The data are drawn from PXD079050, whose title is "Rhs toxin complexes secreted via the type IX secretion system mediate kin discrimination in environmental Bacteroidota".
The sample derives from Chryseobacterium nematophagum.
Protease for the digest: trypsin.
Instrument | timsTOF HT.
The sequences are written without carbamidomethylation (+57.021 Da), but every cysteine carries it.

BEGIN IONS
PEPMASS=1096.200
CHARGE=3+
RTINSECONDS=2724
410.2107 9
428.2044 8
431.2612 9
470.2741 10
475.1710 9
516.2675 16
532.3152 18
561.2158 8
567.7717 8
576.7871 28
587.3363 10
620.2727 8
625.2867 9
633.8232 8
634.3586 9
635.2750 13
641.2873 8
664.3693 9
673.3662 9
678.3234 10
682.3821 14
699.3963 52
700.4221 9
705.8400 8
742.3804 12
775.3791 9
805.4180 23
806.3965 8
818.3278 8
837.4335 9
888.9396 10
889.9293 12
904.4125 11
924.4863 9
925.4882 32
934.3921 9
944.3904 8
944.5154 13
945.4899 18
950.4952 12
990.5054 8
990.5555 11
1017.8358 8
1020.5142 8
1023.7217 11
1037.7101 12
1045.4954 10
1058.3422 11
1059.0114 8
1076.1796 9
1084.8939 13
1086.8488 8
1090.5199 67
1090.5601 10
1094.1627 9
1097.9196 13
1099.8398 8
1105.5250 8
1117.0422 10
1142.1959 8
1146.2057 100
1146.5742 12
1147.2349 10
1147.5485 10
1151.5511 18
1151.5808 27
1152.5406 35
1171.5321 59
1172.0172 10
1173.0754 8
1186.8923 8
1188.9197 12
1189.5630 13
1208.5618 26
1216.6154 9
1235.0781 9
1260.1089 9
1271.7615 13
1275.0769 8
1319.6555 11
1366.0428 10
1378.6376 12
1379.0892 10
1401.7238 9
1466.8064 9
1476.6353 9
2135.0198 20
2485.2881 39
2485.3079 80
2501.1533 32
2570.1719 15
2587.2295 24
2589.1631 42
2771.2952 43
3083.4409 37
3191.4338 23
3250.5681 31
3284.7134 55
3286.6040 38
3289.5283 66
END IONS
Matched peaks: no assignments
Putative peptide: not identified